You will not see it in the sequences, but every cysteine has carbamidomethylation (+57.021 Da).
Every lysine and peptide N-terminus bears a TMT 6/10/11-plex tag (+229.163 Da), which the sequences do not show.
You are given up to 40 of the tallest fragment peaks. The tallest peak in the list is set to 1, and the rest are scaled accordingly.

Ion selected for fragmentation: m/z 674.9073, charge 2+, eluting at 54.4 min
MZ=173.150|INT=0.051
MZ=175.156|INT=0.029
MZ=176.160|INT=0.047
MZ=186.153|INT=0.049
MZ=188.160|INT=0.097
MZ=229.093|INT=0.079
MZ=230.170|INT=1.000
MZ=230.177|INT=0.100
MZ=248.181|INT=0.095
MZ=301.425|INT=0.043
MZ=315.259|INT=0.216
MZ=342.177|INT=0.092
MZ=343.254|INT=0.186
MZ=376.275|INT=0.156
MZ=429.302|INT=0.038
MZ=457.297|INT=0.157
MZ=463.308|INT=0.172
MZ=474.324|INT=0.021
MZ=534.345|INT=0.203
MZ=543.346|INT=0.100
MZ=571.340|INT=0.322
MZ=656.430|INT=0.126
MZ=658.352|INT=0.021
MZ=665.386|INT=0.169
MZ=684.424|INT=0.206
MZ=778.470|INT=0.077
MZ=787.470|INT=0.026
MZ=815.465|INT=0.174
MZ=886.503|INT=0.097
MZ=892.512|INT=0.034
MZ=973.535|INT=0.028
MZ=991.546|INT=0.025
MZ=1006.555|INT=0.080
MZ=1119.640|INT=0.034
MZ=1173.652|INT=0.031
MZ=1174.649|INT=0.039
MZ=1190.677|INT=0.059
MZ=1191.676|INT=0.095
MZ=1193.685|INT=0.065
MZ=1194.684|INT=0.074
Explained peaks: y1 376.275, y2 463.308, y3 534.345, y4 665.386, y5 778.470, y6 892.512, y7 1006.555, b1 343.254, b2 457.297, b3 571.340, b4 684.424, b5 815.465, b6 886.503, b7 973.535, a1 315.259, a2 429.302, a3 543.346, a4 656.430, a5 787.470, internal NN 229.093, internal NNL 342.177, cleaved tag 230.170
Best hit: LNNLMASK (confident)
Elemental formula: C53[13C]8H107N13[15N]2O16S; Calculated mass: 1347.7950 Da; Matched intensity: 79%; Cleavages seen: 7 of 7; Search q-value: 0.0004; Measured neutral mass: 1347.800 Da; Residues whose order the peaks leave open: none

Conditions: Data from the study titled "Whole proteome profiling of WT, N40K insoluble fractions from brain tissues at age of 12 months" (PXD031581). The analysed material came from Mus musculus. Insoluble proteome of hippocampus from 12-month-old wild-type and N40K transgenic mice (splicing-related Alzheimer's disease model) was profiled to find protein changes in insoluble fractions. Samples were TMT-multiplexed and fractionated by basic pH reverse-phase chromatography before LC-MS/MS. The digesting enzyme was trypsin. Fragmentation: HCD; instrument: Q Exactive HF.